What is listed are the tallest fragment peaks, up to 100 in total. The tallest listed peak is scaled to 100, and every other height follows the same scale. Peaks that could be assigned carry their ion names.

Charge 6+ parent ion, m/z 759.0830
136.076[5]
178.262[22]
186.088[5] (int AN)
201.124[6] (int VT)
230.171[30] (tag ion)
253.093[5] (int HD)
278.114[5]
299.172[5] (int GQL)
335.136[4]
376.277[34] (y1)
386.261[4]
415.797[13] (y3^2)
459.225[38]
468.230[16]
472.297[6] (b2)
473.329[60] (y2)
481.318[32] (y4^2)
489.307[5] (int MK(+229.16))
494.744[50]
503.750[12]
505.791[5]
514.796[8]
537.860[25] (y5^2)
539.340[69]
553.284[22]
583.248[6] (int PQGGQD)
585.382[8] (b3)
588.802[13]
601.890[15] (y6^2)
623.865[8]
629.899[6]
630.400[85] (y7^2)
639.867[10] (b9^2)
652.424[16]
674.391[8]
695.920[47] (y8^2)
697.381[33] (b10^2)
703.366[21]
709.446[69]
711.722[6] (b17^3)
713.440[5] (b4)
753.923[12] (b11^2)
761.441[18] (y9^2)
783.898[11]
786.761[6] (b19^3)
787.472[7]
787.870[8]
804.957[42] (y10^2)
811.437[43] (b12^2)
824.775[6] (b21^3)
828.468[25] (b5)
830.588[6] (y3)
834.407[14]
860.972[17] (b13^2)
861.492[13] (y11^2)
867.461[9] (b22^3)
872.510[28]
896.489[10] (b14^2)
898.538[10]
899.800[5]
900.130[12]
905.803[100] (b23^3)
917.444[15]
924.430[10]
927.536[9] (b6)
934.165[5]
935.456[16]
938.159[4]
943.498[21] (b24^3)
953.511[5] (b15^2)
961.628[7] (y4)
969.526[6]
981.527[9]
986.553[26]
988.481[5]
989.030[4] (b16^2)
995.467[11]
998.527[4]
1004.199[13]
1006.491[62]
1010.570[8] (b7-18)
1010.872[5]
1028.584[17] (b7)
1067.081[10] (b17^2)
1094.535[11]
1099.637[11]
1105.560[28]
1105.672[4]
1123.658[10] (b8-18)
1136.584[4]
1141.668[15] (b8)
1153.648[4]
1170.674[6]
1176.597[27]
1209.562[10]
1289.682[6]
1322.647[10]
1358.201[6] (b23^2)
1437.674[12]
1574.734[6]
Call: (+229.16)-EIIQDVTLHDLDVANARPQGGQDILSMMGQLMK(+229.16)PK(+229.16) (confident)
Modifications: a TMT 6/10/11-plex tag on the N-terminus, a TMT 6/10/11-plex tag on K33 and a TMT 6/10/11-plex tag on K35
Source protein: RuvB-like helicase (Ruvbl1, G3HIC5)
Measured neutral mass: 4548.454 Da
Residues whose order the peaks leave open: E1-I2, P18-Q19

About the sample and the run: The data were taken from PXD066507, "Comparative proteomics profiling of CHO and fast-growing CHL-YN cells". The sample material stems from Cricetulus griseus. Recorded for this sample: tmt channels: CHO-K1-IgG cells, CHL-YN-IgG cells, lung tissue (triplicates); fraction: 24. enzyme=trypsin. Fragmentation: HCD; instrument: Orbitrap Fusion Lumos.